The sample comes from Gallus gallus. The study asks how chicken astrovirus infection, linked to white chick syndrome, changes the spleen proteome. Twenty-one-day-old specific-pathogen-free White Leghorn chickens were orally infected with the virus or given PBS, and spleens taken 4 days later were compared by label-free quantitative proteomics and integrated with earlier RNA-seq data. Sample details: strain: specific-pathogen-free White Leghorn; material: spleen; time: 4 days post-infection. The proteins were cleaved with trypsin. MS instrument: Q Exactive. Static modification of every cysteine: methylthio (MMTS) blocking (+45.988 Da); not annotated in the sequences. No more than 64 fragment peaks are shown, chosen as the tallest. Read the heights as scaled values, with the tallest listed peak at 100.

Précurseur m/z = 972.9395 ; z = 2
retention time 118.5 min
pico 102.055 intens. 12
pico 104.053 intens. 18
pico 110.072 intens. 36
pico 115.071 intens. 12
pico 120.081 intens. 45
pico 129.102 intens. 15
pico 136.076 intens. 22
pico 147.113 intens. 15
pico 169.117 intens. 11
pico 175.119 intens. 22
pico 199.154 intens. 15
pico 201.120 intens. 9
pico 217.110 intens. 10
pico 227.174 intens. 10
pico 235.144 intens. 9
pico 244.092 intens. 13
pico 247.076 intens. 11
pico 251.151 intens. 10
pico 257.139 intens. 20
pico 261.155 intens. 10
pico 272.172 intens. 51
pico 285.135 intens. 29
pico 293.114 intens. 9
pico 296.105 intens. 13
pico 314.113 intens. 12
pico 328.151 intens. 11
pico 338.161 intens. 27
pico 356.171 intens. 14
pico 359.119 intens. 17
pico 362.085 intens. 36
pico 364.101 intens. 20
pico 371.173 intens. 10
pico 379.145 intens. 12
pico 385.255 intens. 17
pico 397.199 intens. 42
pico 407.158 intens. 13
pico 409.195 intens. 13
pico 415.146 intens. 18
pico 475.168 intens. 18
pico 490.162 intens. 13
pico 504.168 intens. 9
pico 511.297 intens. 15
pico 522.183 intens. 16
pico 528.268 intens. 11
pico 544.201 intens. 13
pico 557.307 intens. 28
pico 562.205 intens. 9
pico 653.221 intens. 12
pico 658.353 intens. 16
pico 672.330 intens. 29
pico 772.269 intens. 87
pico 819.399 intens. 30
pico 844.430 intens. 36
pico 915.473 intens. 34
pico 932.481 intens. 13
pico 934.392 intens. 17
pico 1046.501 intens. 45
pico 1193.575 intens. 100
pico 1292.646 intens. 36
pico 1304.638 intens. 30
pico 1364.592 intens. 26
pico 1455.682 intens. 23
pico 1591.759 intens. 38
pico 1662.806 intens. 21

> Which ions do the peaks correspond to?
102.055 [imm(E)], 104.053 [imm(M)], 110.072 [imm(H)], 120.081 [imm(F)], 129.102 [y1-H2O], 136.076 [imm(Y)], 147.113 [y1], 244.092 [int GGE], 247.076 [b2], 359.119 [int DGGE], 407.158 [int GGEY], 490.162 [b5], 511.297 [y4], 653.221 [b6], 844.430 [y7], 915.473 [y8], 1046.501 [y9], 1193.575 [y10], 1292.646 [y11], 1455.682 [y12]

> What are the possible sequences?
MDGGEYVFMAGEFNHLK
How sure: good